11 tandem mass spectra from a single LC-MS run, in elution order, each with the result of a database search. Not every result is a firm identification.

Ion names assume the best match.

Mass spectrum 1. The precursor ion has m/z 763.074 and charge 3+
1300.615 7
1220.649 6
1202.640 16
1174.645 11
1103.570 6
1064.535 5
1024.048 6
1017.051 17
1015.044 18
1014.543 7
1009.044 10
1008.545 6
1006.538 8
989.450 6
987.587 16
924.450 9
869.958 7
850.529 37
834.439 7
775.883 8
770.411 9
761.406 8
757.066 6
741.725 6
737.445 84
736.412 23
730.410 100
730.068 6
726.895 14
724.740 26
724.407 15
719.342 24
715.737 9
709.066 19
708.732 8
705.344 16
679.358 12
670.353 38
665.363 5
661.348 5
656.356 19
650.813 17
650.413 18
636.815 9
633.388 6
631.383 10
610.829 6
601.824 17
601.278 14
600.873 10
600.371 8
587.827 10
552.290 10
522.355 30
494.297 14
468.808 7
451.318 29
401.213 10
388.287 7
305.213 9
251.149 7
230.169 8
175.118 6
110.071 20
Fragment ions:
- 451.318: y1 +K[+304.2071]
- 522.355: y2 +A
- 650.413: y3 +Q
- 737.445: y4 +S
- 850.529: y5 +L
- 987.587: y6 +H
- 494.297: y6++
- 601.278: b7++
- 1300.615: b8 +V
- 650.813: b8++
- 719.342: b9++ +H
- 775.883: b10++ +L
- 633.388: y3-NH3
- 631.383: b3-H3PO4
- 1103.570: b7-H3PO4
- 552.290: b7-H3PO4++
- 1202.640: b8-H3PO4
- 601.824: b8-H3PO4++
- 670.353: b9-H3PO4++
- 726.895: b10-H3PO4++
- 770.411: b11-H3PO4++
- 834.439: b12-H3PO4++
- 869.958: b13-H3PO4++
- 730.410: precursor-H3PO4+++
- 757.066: precursor-H2O+++
- 251.149: int. HL
- 110.071: Imm-H
- 305.213: whole tag
Proposed sequence: [+304.2071]-RTS[+79.9663]TQENVHLSQAK[+304.2071] - 55% / [+304.2071]-RT[+79.9663]STQENVHLSQAK[+304.2071] - 25% / [+304.2071]-RTST[+79.9663]QENVHLSQAK[+304.2071] - 15%
Observed mass: 2286.200 Da

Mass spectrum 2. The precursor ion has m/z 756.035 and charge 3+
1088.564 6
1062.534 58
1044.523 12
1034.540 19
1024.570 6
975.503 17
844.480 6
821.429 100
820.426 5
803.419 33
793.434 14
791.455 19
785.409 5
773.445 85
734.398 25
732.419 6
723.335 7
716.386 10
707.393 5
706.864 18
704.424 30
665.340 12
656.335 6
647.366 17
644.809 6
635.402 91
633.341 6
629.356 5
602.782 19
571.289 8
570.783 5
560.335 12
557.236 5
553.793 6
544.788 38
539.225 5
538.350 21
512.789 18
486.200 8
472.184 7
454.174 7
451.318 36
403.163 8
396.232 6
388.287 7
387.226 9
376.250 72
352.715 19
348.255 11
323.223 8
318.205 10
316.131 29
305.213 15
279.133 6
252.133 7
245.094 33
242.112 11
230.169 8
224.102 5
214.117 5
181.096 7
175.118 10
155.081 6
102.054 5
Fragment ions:
- 451.318: y1 +K[+304.2071]
- 538.350: y2 +S
- 635.402: y3 +P
- 318.205: y3++
- 602.782: y8++
- 723.335: y11++ +PGS
- 376.250: b1 +[+304.2071]-A
- 560.335: b3 +PS
- 647.366: b4 +S
- 734.398: b5 +S
- 821.429: b6 +S
- 975.503: b8 +PG
- 1062.534: b9 +S
- 704.424: y4-H3PO4
- 352.715: y4-H3PO4++
- 791.455: y5-H3PO4
- 396.232: y5-H3PO4++
- 553.793: y8-H3PO4++
- 570.783: y8-CH4SO++
- 629.356: b4-H2O
- 716.386: b5-H2O
- 803.419: b6-H2O
- 1044.523: b9-H2O
- 348.255: a1
- 793.434: a6
- 1034.540: a9
- 155.081: int. PG
- 224.102: int. SPG-H2O
- 242.112: int. SPG
- 245.094: int. PM[+15.9949]
- 316.131: int. PM[+15.9949]A
- 403.163: int. SPM[+15.9949]A
- 486.200: int. PGSPM[+15.9949]
- 557.236: int. PGSPM[+15.9949]A
- 305.213: whole tag
Proposed sequence: [+304.2071]-APSSSSPGSPM[+15.9949]ASS[+79.9663]PSK[+304.2071] - 98%
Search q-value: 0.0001 | Observed mass: 2265.083 Da

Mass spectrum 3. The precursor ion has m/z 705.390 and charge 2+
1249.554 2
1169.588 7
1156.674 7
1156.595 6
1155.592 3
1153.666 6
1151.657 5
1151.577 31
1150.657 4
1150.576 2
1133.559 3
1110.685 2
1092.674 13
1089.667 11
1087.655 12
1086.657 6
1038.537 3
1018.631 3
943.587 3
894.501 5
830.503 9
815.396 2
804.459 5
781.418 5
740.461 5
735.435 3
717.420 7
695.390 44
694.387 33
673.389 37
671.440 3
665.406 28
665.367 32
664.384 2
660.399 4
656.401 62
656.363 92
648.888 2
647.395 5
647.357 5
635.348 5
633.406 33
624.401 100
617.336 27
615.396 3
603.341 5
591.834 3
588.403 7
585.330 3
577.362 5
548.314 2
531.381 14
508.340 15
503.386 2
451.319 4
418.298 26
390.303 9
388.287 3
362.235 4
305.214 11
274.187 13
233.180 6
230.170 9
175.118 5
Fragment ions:
- 451.319: y1 +K[+304.2071]
- 508.340: y2 +G
- 418.298: b1 +[+304.2071]-L
- 531.381: b2 +L
- 588.403: b3 +G
- 735.435: b4 +M[+15.9949]
- 577.362: y3-H3PO4
- 781.418: y5-H3PO4
- 815.396: y5-CH4SO
- 894.501: y6-H3PO4
- 671.440: b4-CH4SO
- 804.459: b5-H3PO4
- 390.303: a1
- 503.386: a2
- 656.401: precursor-H3PO4++
- 673.389: precursor-CH4SO++
- 305.214: whole tag
Proposed sequence: [+304.2071]-LLGM[+15.9949]S[+79.9663]GK[+304.2071] - 90%
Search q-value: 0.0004 | Observed mass: 1408.765 Da

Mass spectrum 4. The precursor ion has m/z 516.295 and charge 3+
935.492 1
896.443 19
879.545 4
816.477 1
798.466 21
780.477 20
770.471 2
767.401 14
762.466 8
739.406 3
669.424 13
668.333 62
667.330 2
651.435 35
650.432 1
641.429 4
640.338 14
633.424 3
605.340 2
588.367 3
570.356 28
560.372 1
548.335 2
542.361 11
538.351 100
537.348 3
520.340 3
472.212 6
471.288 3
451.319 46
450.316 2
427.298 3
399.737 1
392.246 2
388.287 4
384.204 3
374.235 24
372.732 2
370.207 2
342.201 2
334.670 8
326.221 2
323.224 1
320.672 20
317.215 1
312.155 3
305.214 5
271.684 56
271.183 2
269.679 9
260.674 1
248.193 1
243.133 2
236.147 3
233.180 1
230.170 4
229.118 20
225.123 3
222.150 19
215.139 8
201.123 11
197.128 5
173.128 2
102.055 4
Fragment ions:
- 451.319: y1 +K[+304.2071]
- 538.351: y2 +S
- 269.679: y2++
- 651.435: y3 +L
- 326.221: y3++
- 780.477: y4 +E
- 879.545: y5 +V
- 472.212: b1 +[+304.2071]-S[+79.9663]
- 668.333: b3 +PV
- 767.401: b4 +V
- 896.443: b5 +E
- 520.340: y2-H2O
- 260.674: y2-H2O++
- 633.424: y3-H2O
- 317.215: y3-H2O++
- 762.466: y4-H2O
- 471.288: b2-H3PO4
- 570.356: b3-H3PO4
- 669.424: b4-H3PO4
- 798.466: b5-H3PO4
- 640.338: a3
- 739.406: a4
- 173.128: int. LS-CO
- 197.128: int. PV
- 201.123: int. LS
- 215.139: int. EL-CO
- 225.123: int. EL-H2O
- 229.118: int. VE
- 243.133: int. EL
- 342.201: int. VEL
- 102.055: Imm-E
- 305.214: whole tag
Proposed sequence: [+304.2071]-S[+79.9663]PVVELSK[+304.2071] - 99%
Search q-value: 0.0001 | Observed mass: 1545.863 Da

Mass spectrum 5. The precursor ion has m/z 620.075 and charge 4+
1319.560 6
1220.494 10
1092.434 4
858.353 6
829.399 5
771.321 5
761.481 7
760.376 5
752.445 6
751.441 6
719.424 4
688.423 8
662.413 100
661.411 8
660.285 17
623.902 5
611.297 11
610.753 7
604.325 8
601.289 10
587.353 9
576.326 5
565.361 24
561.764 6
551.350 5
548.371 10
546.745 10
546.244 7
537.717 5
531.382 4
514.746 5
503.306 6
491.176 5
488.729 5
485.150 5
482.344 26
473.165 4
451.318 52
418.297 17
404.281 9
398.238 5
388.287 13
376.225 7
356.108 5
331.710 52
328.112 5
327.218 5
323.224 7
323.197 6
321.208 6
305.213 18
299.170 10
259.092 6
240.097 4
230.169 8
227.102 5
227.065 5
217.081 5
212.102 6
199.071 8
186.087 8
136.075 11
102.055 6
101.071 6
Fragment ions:
- 451.318: y1 +K[+304.2071]
- 565.361: y2 +N
- 662.413: y3 +P
- 331.710: y3++
- 761.481: y4 +V
- 1092.434: b7
- 1220.494: b8 +Q
- 1319.560: b9 +V
- 323.197: y3-NH3++
- 604.325: b3-H3PO4
- 771.321: b4-H2O
- 858.353: b5-H2O
- 186.087: int. GQ
- 199.071: int. ES-H2O
- 212.102: int. PN
- 217.081: int. ES
- 299.170: int. LGQ
- 398.238: int. VLGQ
- 101.071: Imm-Q
- 102.055: Imm-E
- 305.213: whole tag
Proposed sequence: [+304.2071]-TS[+79.9663]ESSSEQVVLGQVPNK[+304.2071] - 65% / [+304.2071]-T[+79.9663]SESSSEQVVLGQVPNK[+304.2071] - 30%
Observed mass: 2476.271 Da

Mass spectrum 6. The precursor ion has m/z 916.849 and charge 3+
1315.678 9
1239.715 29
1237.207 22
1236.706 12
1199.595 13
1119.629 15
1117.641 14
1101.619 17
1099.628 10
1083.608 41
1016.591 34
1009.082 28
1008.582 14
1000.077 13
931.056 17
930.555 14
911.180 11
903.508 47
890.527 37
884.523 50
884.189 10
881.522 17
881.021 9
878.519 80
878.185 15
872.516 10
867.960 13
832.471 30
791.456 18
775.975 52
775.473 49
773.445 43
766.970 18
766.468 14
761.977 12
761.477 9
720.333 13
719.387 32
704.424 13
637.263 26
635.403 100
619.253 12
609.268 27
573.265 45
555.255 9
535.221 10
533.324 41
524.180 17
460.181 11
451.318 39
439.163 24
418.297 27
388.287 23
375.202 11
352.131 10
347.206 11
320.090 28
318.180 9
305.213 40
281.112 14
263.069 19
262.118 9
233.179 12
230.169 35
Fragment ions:
- 451.318: y1 +K[+304.2071]
- 635.403: y3 +PS
- 1199.595: y8
- 418.297: b1 +[+304.2071]-L
- 533.324: b2 +D
- 719.387: b4 +GE
- 832.471: b5 +L
- 903.508: b6 +A
- 1016.591: b7 +I
- 1117.641: b8 +T
- 775.473: b9++ +K[+304.2071]
- 881.021: b11++ +PN
- 930.555: b12++ +V
- 704.424: y4-H3PO4
- 791.456: y5-H3PO4
- 890.527: y6-H3PO4
- 1101.619: y8-H3PO4
- 1099.628: b8-H2O
- 766.468: b9-H2O++
- 872.516: b11-NH3++
- 1008.582: b14-H3PO4++
- 884.189: precursor-H3PO4+++
- 911.180: precursor-NH3+++
- 305.213: whole tag
- 766.970: b9-H2O++ iso1
- 775.975: b9++ iso1
- 881.522: b11++ iso1
- 931.056: b12++ iso1
- 1009.082: b14-H3PO4++ iso1
Proposed sequence: [+304.2071]-LDGELAITK[+304.2071]PNVSS[+79.9663]PSK[+304.2071] - 95%
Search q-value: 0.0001 | Observed mass: 2747.525 Da

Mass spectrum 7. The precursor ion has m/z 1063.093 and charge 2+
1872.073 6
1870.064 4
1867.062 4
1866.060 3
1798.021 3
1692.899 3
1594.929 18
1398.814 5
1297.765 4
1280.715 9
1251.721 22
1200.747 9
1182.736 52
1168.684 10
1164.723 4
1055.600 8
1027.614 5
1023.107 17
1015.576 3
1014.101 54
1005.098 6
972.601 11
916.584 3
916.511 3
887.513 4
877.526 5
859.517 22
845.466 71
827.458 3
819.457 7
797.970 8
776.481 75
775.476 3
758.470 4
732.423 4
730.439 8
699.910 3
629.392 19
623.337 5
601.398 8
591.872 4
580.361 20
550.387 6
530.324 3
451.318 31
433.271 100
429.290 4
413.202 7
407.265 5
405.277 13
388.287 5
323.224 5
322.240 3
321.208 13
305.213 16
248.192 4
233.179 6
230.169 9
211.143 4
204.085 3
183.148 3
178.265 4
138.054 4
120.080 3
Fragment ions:
- 451.318: y1 +K[+304.2071]
- 580.361: y2 +E
- 776.481: y4 +PV
- 1280.715: y8
- 1692.899: y12
- 433.271: b1 +[+304.2071]-Q
- 530.324: b2 +P
- 629.392: b3 +V
- 730.439: b4 +T
- 845.466: b5 +D
- 1055.600: b7 +PL
- 1168.684: b8 +L
- 758.470: y4-H2O
- 859.517: y5-H3PO4
- 972.601: y6-H3PO4
- 1182.736: y8-H3PO4
- 591.872: y8-H3PO4++
- 1297.765: y9-H3PO4
- 1398.814: y10-H3PO4
- 699.910: y10-H3PO4++
- 1594.929: y12-H3PO4
- 797.970: y12-H3PO4++
- 827.458: b5-H2O
- 1251.721: b9-H3PO4
- 405.277: a1
- 601.398: a3
- 1014.101: precursor-H3PO4++
- 183.148: int. PL-CO
- 211.143: int. PL
- 413.202: int. PVTD
- 623.337: int. PVTDPL
- 305.213: whole tag
Proposed sequence: [+304.2071]-QPVTDPLLT[+79.9663]PVEK[+304.2071] - 99%
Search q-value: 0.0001 | Observed mass: 2124.171 Da

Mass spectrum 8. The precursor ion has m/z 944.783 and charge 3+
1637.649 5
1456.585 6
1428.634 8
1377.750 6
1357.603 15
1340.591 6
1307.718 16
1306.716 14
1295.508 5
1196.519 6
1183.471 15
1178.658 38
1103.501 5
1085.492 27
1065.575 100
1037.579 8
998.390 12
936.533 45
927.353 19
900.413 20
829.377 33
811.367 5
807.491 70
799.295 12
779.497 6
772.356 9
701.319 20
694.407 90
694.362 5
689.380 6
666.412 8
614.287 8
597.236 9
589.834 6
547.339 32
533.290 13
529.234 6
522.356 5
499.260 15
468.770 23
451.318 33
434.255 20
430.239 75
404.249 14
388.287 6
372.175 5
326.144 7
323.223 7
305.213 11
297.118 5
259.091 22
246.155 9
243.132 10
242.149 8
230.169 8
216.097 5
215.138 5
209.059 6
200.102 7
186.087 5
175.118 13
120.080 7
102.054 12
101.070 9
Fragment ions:
- 175.118: y1 +R
- 246.155: y2 +A
- 430.239: y4 +PS
- 597.236: y5 +S[+79.9663]
- 799.295: y7 +SD
- 927.353: y9 +GA
- 998.390: y10 +A
- 1183.471: y12 +GQ
- 434.255: b1 +[+304.2071]-E
- 547.339: b2 +L
- 694.407: b3 +F
- 807.491: b4 +I
- 936.533: b5 +E
- 1065.575: b6 +E
- 1178.658: b7 +I
- 1306.716: b8 +Q
- 1377.750: b9 +A
- 499.260: y5-H3PO4
- 614.287: y6-H3PO4
- 701.319: y7-H3PO4
- 772.356: y8-H3PO4
- 829.377: y9-H3PO4
- 900.413: y10-H3PO4
- 1085.492: y12-H3PO4
- 1357.603: y15-H3PO4
- 1428.634: y16-H3PO4
- 1637.649: y17-NH3
- 666.412: a3
- 779.497: a4
- 1037.579: a6
- 186.087: int. QG
- 200.102: int. QA
- 215.138: int. IE-CO
- 216.097: int. SQ
- 242.149: int. IQ
- 243.132: int. IE
- 259.091: int. EE
- 372.175: int. IEE
- 101.070: Imm-Q
- 102.054: Imm-E
- 120.080: Imm-F
- 305.213: whole tag
- 1307.718: b8 iso1
Proposed sequence: [+304.2071]-ELFIEEIQAGSQGQAGASDS[+79.9663]PSAR - 99%
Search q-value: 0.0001 | Observed mass: 2831.327 Da

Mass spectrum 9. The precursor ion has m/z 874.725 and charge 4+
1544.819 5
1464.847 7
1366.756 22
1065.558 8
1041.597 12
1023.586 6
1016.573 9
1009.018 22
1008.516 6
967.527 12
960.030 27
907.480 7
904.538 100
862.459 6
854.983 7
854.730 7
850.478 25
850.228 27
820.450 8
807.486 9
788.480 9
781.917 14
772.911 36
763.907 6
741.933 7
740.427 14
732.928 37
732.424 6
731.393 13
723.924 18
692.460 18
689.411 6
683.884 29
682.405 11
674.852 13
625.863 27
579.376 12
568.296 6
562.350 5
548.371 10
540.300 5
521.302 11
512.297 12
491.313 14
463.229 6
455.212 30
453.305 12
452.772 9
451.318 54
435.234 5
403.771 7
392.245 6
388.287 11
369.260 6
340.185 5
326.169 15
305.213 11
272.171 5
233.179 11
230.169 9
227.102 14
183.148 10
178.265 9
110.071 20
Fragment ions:
- 451.318: y1 +K[+304.2071]
- 579.376: y2 +Q
- 692.460: y3 +L
- 807.486: y4 +D
- 904.538: y5 +P
- 452.772: y5++
- 1041.597: y6 +H
- 521.302: y6++
- 1366.756: y9 +PEV
- 683.884: y9++
- 740.427: y10++ +I
- 862.459: y12++ +ED
- 967.527: y14++ +PI
- 369.260: b1++ +[+304.2071]-K[+304.2071]
- 674.852: b6++
- 731.393: b7++ +L
- 781.917: b8++ +T
- 1009.018: b12++
- 1065.558: b13++ +I
- 562.350: y2-NH3
- 1023.586: y6-H2O
- 512.297: y6-H2O++
- 403.771: b2-H3PO4++
- 453.305: b3-H3PO4++
- 625.863: b6-H3PO4++
- 682.405: b7-H3PO4++
- 1464.847: b8-H3PO4
- 1544.819: b8-H2O
- 732.928: b8-H3PO4++
- 772.911: b8-H2O++
- 960.030: b12-H3PO4++
- 1016.573: b13-H3PO4++
- 850.228: precursor-H3PO4++++
- 227.102: int. PE
- 326.169: int. DIP
- 340.185: int. PIE
- 455.212: int. PIED
- 463.229: int. PEVH
- 568.296: int. PIEDI
- 110.071: Imm-H
- 305.213: whole tag
- 850.478: precursor-H3PO4++++ iso1
Proposed sequence: [+304.2071]-K[+304.2071]S[+79.9663]VTEDLTPIEDIPEVHPDLQK[+304.2071] - 98%
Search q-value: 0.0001 | Observed mass: 3494.871 Da

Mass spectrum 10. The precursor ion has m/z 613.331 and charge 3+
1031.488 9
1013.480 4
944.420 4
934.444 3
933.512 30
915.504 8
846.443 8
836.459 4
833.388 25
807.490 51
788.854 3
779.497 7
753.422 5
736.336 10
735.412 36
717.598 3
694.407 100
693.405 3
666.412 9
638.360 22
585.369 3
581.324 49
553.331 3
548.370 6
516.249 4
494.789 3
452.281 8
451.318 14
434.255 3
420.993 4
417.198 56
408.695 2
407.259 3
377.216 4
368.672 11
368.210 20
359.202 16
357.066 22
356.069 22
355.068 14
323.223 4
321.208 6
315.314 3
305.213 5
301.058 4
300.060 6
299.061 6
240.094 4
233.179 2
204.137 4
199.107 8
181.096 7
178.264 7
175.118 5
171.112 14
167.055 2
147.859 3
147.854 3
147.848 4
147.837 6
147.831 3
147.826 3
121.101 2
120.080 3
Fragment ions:
- 175.118: y1 +R
- 359.202: y3 +PS
- 736.336: y6 +PLS[+79.9663]
- 368.672: y6++
- 833.388: y7 +P
- 417.198: y7++
- 934.444: y8 +T
- 1031.488: y9 +P
- 516.249: y9++
- 452.281: b1 +[+304.2071]-F
- 581.324: b2 +E
- 694.407: b3 +L
- 807.490: b4 +L
- 638.360: y6-H3PO4
- 735.412: y7-H3PO4
- 368.210: y7-H3PO4++
- 836.459: y8-H3PO4
- 933.512: y9-H3PO4
- 1013.480: y9-H2O
- 553.331: a2
- 666.412: a3
- 779.497: a4
- 171.112: int. PT-CO
- 181.096: int. PT-H2O
- 199.107: int. PT
- 120.080: Imm-F
- 305.213: whole tag
Proposed sequence: [+304.2071]-FELLPTPPLS[+79.9663]PSR - 95%
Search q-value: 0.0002 | Observed mass: 1836.971 Da

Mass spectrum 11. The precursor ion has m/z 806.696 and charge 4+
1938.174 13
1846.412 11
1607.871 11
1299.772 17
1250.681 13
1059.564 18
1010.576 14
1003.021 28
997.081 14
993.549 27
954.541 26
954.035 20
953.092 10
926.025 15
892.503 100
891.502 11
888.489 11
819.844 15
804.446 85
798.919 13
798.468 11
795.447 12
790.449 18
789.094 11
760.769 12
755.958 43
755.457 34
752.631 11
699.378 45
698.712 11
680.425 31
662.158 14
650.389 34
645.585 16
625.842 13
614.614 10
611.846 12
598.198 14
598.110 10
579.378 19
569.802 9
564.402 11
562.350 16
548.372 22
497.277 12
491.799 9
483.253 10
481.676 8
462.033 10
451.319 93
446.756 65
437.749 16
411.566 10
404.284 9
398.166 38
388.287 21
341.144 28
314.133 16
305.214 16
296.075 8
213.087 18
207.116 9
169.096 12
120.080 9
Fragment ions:
- 451.319: y1 +K[+304.2071]
- 579.378: y2 +Q
- 680.425: y3 +T
- 795.447: y4 +D
- 892.503: y5 +P
- 446.756: y5++
- 993.549: y6 +T
- 497.277: y6++
- 1250.681: b8
- 625.842: b8++
- 699.378: b9++ +F
- 1607.871: b11 +PL
- 804.446: b11++
- 888.489: b13++ +PA
- 1003.021: b16++ +GDG
- 1059.564: b17++ +L
- 562.350: y2-NH3
- 437.749: y5-H2O++
- 491.799: b6-H3PO4++
- 1299.772: b9-H3PO4
- 650.389: b9-H3PO4++
- 755.457: b11-H3PO4++
- 954.035: b16-H3PO4++
- 1010.576: b17-H3PO4++
- 169.096: int. PA
- 213.087: int. PD
- 314.133: int. TPD
- 341.144: int. PAGD
- 398.166: int. PAGDG
- 120.080: Imm-F
- 305.214: whole tag
- 755.958: b11-H3PO4++ iso1
- 954.541: b16-H3PO4++ iso1
Proposed sequence: [+304.2071]-ERPIS[+79.9663]LGIFPLPAGDGLLTPDTQK[+304.2071] - 90%
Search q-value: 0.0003 | Observed mass: 3222.755 Da

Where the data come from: Sample details: fraction: 1. Digested with trypsin. Fragmentation by HCD.